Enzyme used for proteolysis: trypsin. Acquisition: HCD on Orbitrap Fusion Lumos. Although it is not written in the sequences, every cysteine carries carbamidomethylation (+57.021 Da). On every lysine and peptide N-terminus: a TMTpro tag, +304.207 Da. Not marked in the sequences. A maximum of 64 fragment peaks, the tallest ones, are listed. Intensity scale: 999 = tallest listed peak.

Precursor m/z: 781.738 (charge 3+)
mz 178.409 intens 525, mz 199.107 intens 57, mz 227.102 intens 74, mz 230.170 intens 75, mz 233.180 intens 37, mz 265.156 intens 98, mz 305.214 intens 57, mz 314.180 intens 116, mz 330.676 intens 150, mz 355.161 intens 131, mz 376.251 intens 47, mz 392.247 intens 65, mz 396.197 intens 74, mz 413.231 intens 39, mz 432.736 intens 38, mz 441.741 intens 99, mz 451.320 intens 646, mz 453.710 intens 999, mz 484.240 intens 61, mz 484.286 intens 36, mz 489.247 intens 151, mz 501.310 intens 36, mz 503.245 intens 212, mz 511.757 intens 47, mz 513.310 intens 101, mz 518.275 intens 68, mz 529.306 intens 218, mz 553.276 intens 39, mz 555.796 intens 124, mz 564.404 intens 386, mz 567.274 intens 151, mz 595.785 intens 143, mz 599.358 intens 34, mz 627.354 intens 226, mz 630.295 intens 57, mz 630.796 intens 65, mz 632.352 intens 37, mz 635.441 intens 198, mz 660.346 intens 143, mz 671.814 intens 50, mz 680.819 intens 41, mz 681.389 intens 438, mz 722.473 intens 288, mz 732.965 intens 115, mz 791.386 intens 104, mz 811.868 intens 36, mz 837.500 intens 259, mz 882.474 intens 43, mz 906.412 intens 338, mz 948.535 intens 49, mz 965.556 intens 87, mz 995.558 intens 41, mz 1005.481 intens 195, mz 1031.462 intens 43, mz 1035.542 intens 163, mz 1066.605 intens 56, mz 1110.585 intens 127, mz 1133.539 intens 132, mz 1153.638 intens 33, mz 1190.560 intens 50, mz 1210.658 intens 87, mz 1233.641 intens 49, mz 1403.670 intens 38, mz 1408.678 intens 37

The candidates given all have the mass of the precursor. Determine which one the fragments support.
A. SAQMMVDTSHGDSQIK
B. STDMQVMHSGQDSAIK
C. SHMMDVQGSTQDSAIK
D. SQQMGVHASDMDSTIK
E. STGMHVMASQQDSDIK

Candidate C, SHMMDVQGSTQDSAIK. The b and y ions that match come to 3 for A, 7 for B, 24 for C, 4 for D and 3 for E.

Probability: 99%
What each peak is: {"y1": 451.320, "y2": 564.404, "y3": 635.441, "y4": 722.473, "y5": 837.500, "y6": 965.556, "y7": 1066.605, "y8": 1153.638, "y9": 1210.658, "b1": 392.247, "b2": 529.306, "b2++": 265.156, "b3": 660.346, "b3++": 330.676, "b4": 791.386, "b4++": 396.197, "b5": 906.412, "b5++": 453.710, "b6": 1005.481, "b6++": 503.245, "b7": 1133.539, "b7++": 567.274, "b8": 1190.560, "b8++": 595.785, "y6-NH3": 948.535, "b9-H2O++": 630.295, "b10-H2O++": 680.819, "a2": 501.310, "a3": 632.352, "intact tag": 305.214, "b9-H2O++ isotope": 630.796}